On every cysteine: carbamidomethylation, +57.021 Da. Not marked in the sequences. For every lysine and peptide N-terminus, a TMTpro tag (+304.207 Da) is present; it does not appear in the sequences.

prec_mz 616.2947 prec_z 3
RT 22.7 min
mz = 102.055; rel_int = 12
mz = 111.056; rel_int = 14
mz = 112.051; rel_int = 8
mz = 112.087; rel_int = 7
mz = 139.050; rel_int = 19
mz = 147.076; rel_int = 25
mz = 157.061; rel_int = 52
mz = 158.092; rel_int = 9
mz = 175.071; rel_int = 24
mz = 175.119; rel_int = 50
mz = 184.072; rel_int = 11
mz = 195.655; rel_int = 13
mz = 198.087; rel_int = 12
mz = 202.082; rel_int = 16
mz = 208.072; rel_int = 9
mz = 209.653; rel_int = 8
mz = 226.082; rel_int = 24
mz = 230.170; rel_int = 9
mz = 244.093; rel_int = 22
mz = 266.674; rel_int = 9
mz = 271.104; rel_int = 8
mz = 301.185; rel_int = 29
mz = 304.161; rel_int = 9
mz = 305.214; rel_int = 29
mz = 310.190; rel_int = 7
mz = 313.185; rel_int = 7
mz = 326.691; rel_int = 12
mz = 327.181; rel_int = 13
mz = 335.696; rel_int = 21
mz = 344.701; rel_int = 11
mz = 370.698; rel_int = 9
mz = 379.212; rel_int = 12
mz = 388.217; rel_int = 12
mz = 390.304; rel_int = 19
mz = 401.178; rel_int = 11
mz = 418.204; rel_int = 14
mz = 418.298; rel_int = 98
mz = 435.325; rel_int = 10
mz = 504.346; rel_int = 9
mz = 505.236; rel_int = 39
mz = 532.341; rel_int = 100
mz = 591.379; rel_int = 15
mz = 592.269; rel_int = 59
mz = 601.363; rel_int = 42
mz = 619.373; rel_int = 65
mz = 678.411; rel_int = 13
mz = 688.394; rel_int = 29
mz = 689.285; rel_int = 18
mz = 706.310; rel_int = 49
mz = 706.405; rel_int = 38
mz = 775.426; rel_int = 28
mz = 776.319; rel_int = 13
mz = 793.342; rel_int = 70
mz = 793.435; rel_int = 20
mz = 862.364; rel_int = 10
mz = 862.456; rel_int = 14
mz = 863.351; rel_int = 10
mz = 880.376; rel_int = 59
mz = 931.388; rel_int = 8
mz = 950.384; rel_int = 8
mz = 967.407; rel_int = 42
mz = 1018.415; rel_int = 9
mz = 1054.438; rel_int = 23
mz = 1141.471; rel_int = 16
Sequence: LNSSSSSSSNSSNER
Confidence: very high, 99%
PTMs: only the fixed ones
Mass error: -0.1 ppm
Explained intensity: 82%
Bonds covered: 14 of 14
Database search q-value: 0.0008
Neutral mass: 1845.862 Da
Peak assignments: 102.055 immonium E, 112.087 immonium R-NH3, 147.076 SS-CO internal, 157.061 SS-H2O internal, 158.092 y1-NH3, 175.071 SS internal, 175.119 y1, 184.072 NS-H2O internal, 202.082 NS internal, 226.082 NE-H2O internal, 244.093 NE internal, 304.161 y2, 305.214 whole tag, 390.304 a1, 401.178 y3-NH3, 418.204 y3, 418.298 b1, 504.346 a2, 505.236 y4, 532.341 b2, 591.379 a3, 592.269 y5, 601.363 b3-H2O, 619.373 b3, 678.411 a4, 688.394 b4-H2O, 689.285 y6-NH3, 706.310 y6, 706.405 b4, 775.426 b5-H2O, 776.319 y7-NH3, 793.342 y7, 793.435 b5, 862.364 y8-H2O, 862.456 b6-H2O, 863.351 y8-NH3, 880.376 y8, 950.384 y9-NH3, 967.407 y9, 1054.438 y10, 1141.471 y11

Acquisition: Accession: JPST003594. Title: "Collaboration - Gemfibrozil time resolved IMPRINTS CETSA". Sampled organism(s): Homo sapiens. Recorded for this sample: strain: PC3; fraction: 5. Digestion protease: trypsin. Precursors were fragmented using HCD; instrument: Q Exactive.